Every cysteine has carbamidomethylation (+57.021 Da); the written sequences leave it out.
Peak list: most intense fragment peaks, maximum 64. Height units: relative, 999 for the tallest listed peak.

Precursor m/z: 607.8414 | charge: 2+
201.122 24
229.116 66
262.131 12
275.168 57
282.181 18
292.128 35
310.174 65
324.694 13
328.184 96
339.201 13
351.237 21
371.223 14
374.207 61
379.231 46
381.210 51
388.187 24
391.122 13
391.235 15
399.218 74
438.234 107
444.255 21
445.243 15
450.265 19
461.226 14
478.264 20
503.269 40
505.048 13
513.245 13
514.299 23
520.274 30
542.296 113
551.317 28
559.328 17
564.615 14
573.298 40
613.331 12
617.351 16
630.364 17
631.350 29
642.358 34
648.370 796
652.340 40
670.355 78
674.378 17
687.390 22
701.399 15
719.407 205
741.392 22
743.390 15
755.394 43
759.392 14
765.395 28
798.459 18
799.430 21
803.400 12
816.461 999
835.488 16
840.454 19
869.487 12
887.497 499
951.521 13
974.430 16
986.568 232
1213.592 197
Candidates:
* EVVAPAPLYQK (confidence 99%)
Mods: none
Molecular formula: C57H91N13O16
Theoretical neutral mass: 1213.6707 Da
Precursor mass error: -2.0 ppm
Share of listed intensity explained: 80%
Protein: Leucine rich repeat containing 37A (Lrrc37a, B1AWG4)
Organism: Mus musculus
Annotation:
m/z 201.122: a2
m/z 229.116: b2
m/z 275.168: y2
m/z 282.181: APL internal
m/z 292.128: YQ internal
m/z 310.174: b3-H2O
m/z 324.694: y5 2+
m/z 328.184: b3
m/z 339.201: VAPA internal
m/z 374.207: PLY internal
m/z 379.231: PAPL internal
m/z 381.210: b4-H2O
m/z 399.218: b4
m/z 438.234: y3
m/z 444.255: y8 2+
m/z 445.243: APLY internal
m/z 478.264: b5-H2O
m/z 542.296: PAPLY internal
m/z 551.317: y4
m/z 631.350: y5-NH3
m/z 648.370: y5
m/z 670.355: PAPLYQ internal
m/z 719.407: y6
m/z 799.430: y7-NH3
m/z 816.461: y7
m/z 887.497: y8
m/z 986.568: y9

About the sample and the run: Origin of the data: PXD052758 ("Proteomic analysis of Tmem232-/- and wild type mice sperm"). The specimen is from Mus musculus. Protein digestion was performed with trypsin. Instrument of acquisition: timsTOF Pro. Fragment peaks have been charge-reduced to 1+ wherever their charge could be determined.